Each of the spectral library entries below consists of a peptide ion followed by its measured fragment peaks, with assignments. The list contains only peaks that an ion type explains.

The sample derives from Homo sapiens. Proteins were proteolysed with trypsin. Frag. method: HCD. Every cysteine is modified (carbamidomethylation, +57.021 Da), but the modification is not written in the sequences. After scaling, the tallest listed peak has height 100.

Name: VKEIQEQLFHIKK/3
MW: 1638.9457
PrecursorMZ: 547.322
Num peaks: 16
110.072 6 immonium H
120.081 3 immonium F
129.102 100 y(1)-18
130.086 4 y(1)-17
147.113 8 y(1)
228.171 6 b(2)
275.207 7 y(2)
388.292 8 y(3)
525.349 6 y(4)
577.323 16 y(9)-17^2
633.375 4 y(10)-18^2
672.415 6 y(5)
697.900 8 y(11)-18^2
706.898 22 y(11)^2
770.952 6 y(12)^2
785.495 13 y(6)
Assignment confidence: almost certain

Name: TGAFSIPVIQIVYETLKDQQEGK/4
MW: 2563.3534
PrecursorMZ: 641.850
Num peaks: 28
101.071 21 immonium Q
102.055 23 immonium E
120.081 100 immonium F
129.102 42 y(1)-18
136.076 50 immonium Y
159.076 31 b(2)
204.134 21 y(2)
230.113 29 b(3)
344.180 19 internal ETL
438.272 23 internal PVIQ
559.286 45 b(6)-18
577.295 34 b(6)
588.302 20 y(10)^2
589.292 32 y(5)
663.361 38 y(17)^3
669.832 46 y(11)^2
674.352 18 b(7)
704.317 47 y(6)
719.360 73 y(12)^2
755.413 26 b(8)-18
773.416 25 b(8)
775.908 68 y(13)^2
831.423 40 y(14)-17^2
832.421 46 y(7)
839.938 53 y(14)^2
896.476 54 y(15)^2
994.541 23 y(17)^2
1338.653 21 y(11)
Assignment confidence: almost certain

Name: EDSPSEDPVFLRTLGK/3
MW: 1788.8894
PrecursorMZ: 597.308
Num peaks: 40
120.081 7 immonium F
129.103 14 y(1)-18
130.087 8 y(1)-17
147.113 13 y(1)
157.098 21 internal SP-28
167.082 6 internal SP-18
169.134 12 internal PV-28
185.093 27 internal SP
197.129 7 internal PV
204.135 14 y(2)
217.083 18 a(2)
227.067 31 b(2)-18
245.078 23 b(2)
296.126 8 internal PSE-18
314.099 15 b(3)-18
314.136 7 internal PSE
332.110 13 b(3)
411.152 7 b(4)-18
417.763 10 y(7)^2
429.163 47 b(4)
486.939 67 y(13)^3
498.186 6 b(5)-18
515.826 100 y(9)^2
515.951 5 y(14)^3
516.196 8 b(5)
573.342 26 y(10)^2
574.367 15 y(5)
628.857 7 y(11)-18^2
637.862 17 y(11)^2
672.369 7 y(12)-18^2
681.377 56 y(12)^2
687.450 35 y(6)
729.904 47 y(13)^2
773.422 15 y(14)^2
816.512 6 y(7)-18
834.521 64 y(7)
933.594 10 y(8)
1030.647 60 y(9)
1145.670 9 y(10)
1361.746 6 y(12)
Assignment confidence: almost certain